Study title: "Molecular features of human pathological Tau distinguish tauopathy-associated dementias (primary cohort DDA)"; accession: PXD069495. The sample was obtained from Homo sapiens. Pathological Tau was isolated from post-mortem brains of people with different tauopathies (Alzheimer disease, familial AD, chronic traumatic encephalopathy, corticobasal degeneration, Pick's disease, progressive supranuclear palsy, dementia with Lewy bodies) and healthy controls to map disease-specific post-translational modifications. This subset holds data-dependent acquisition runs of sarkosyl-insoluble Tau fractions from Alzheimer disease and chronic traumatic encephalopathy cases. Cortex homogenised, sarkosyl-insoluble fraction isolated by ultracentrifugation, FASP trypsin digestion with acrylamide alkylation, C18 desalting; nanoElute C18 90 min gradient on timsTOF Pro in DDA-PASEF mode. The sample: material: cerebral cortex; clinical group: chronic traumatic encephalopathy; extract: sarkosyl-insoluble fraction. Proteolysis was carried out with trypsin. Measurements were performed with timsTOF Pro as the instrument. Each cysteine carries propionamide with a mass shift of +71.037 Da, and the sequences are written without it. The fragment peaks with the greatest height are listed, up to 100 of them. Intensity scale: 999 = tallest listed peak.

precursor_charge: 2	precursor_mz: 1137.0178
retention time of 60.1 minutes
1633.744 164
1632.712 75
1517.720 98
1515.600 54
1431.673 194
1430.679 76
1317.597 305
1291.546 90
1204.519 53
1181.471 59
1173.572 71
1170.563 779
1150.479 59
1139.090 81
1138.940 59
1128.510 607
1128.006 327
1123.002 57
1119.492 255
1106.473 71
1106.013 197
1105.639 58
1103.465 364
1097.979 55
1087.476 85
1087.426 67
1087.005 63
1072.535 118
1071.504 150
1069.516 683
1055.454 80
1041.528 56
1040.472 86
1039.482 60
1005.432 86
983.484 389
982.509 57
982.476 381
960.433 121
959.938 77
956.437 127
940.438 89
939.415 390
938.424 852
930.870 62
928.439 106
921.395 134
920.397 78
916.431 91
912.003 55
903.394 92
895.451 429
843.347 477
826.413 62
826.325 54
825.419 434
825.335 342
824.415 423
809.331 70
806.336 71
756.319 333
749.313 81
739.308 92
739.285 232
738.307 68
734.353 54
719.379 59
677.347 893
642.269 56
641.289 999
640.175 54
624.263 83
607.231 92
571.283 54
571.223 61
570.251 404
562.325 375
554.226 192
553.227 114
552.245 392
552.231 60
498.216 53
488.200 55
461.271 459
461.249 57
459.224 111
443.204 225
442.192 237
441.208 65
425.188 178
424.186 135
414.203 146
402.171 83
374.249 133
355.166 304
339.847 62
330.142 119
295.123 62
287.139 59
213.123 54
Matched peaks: 461.271 (y_4) | 562.325 (y_5 +T) | 677.347 (y_6 +D) | 824.415 (y_7 +F) | 895.451 (y_8 +A) | 982.476 (y_9 +S) | 1069.516 (y_10 +S) | 1170.563 (y_11 +T) | 1103.465 (b_10) | 1204.519 (b_11 +T) | 1291.546 (b_12 +S) | 1128.006 (p-18^2) | 1128.510 (p-17^2) | 825.419 (y_7 M+1) | 983.484 (y_9 M+1)
Leading candidate: DLNS[Formyl]QADSLMTSSAFDTSQVK [outside chance, 10%]; else DLNSQADS[Formyl]LMTSSAFDTSQVK [outside chance, 10%]; else [Formyl]-DLNSQADSLMTSSAFDTSQVK [outside chance, 10%]
Precursor neutral mass: 2272.021 Da